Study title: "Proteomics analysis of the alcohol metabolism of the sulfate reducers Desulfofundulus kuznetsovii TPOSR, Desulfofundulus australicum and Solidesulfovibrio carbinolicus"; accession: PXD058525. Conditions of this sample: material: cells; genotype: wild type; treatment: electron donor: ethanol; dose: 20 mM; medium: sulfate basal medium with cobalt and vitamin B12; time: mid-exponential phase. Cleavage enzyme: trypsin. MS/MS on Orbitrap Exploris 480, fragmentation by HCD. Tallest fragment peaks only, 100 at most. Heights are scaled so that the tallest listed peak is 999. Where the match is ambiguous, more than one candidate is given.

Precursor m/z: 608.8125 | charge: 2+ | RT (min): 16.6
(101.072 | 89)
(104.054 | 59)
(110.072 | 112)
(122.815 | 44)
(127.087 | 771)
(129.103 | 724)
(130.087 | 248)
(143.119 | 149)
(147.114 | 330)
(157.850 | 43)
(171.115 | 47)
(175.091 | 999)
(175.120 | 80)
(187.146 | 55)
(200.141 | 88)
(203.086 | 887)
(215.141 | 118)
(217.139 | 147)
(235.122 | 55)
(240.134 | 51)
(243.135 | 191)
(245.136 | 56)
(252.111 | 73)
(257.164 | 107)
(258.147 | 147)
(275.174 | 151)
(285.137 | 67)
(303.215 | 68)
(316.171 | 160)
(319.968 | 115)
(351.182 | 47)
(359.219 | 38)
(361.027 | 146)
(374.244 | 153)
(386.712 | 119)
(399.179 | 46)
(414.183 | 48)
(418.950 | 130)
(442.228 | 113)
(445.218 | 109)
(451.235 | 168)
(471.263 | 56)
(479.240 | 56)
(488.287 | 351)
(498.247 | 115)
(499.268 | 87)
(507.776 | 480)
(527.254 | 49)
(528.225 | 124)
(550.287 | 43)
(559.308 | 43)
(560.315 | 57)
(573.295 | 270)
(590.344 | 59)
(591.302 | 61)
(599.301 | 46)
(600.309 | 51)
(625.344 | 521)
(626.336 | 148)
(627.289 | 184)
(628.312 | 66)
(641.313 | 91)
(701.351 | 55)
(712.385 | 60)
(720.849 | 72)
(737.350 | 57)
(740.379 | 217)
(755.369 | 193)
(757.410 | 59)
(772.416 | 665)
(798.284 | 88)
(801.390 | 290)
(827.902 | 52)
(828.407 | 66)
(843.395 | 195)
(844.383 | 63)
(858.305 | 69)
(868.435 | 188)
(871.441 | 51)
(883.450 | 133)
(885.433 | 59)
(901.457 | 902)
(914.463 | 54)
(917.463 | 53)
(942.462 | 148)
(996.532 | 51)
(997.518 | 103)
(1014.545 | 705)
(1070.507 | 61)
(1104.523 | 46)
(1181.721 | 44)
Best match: AMIEFHNVQK
ID confidence: very high
Molecular formula: C54H85N15O15S
Precursor error: +2.8 ppm
Bonds covered: 9 of 9
Stretches of unproven order: none
Peak labels:
imm Q	101.072
imm M	104.054
imm H	110.072
y1-H2O	129.103
y1-NH3	130.087
y1	147.114
a2	175.091
b2	203.086
IE-CO internal	215.141
MI-CO internal	217.139
IE internal	243.135
MI internal	245.136
HN internal	252.111
y2-H2O	257.164
y2-NH3	258.147
y2	275.174
FH internal	285.137
b3	316.171
HNV internal	351.182
y3	374.244
y6^2+	386.712
FHN internal	399.179
EFH internal	414.183
y7-H2O^2+	442.228
b4	445.218
y7^2+	451.235
y4-NH3	471.263
HNVQ internal	479.240
y4	488.287
FHNV internal	498.247
y8-NH3^2+	499.268
y8^2+	507.776
b9-NH3^2+	527.254
EFHN internal	528.225
y9^2+	573.295
parent-NH3^2+	600.309
y5	625.344
y6	772.416
b7	843.395
y7-H2O	883.450
y7	901.457
a8	914.463
b8	942.462
y8-H2O	996.532
y8-NH3	997.518
y8	1014.545
b9	1070.507